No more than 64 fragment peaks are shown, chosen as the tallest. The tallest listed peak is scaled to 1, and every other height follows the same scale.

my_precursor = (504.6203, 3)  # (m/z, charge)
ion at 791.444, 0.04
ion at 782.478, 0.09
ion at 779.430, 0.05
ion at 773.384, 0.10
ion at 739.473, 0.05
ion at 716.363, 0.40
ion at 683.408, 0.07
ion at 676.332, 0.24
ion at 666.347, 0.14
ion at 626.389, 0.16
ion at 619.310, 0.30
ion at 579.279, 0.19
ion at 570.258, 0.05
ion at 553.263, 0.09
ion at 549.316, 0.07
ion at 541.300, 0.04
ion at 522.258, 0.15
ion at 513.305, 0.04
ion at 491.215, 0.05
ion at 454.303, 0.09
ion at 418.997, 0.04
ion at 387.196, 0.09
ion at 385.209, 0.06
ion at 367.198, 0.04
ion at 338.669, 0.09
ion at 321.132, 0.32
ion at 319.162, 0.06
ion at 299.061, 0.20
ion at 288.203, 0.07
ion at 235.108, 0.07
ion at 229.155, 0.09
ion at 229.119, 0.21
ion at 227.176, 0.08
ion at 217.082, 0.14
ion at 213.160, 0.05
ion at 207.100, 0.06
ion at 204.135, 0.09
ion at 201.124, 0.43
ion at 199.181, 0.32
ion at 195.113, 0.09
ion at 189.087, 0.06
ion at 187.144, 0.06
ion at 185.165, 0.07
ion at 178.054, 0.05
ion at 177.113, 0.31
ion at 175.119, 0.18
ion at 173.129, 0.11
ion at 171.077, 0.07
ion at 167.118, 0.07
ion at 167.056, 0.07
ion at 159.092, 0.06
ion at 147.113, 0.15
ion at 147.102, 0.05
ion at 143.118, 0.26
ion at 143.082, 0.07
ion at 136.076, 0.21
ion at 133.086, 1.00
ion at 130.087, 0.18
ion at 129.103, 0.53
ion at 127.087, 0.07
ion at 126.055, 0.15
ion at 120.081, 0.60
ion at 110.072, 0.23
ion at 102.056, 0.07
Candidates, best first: {"LKVLDGIPPPYD(cam)K": "70%", "anything else": "30%"}
Neutral mass: 1510.839 Da
What each peak is: 129.103: y_1-H2O, 130.087: y_1-NH3, 136.076: imm Y, 147.113: y_1, 319.162: y_2, 338.669: y_5 2+, 387.196: y_6 2+, 579.279: y_4, 626.389: b_6, 676.332: y_5, 739.473: b_7, 773.384: y_6

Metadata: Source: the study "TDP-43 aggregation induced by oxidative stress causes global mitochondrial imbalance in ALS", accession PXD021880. Sampled organism(s): Mus musculus. Digestion was done with trypsin. Instrument = Q Exactive HF. Fragment m/z values are singly charged equivalents where a charge could be assigned, and as recorded otherwise.